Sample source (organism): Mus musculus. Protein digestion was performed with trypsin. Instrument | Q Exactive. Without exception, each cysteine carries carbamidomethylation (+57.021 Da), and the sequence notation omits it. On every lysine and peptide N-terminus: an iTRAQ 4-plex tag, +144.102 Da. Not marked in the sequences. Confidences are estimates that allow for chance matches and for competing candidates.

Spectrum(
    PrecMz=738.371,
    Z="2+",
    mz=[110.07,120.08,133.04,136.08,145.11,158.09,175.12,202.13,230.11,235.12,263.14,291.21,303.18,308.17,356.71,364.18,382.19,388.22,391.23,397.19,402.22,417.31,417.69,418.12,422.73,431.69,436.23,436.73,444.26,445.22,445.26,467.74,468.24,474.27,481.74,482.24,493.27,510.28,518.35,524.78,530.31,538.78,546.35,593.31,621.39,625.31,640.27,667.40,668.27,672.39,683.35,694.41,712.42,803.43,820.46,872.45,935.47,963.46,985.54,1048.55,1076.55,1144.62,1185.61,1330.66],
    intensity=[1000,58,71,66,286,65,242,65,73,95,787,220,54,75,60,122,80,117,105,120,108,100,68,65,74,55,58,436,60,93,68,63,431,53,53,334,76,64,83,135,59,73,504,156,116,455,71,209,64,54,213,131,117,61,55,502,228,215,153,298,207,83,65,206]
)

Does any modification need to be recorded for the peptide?
None.

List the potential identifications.
1. KEPCCLHPF: secure, 98%

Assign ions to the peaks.
263.14 [y(2)] | 417.31 [b(1)] | 546.35 [b(2)] | 803.43 [b(4)] | 402.22 [b(4)++] | 963.46 [b(5)] | 482.24 [b(5)++] | 1076.55 [b(6)] | 538.78 [b(6)++] | 382.19 [y(3)-H2O] | 518.35 [a(2)] | 935.47 [a(5)] | 1048.55 [a(6)] | 418.12 [int. PCC] | 668.27 [int. PCCLH] | 110.07 [imm H] | 120.08 [imm F] | 133.04 [imm C(cam)] | 145.11 [intact tag]

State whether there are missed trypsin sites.
The sequence shows 1: after K1.

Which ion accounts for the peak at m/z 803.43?
The ion at m/z 803.43 is b(4), corresponding to the first 4 residues (KEPC), charge 1+.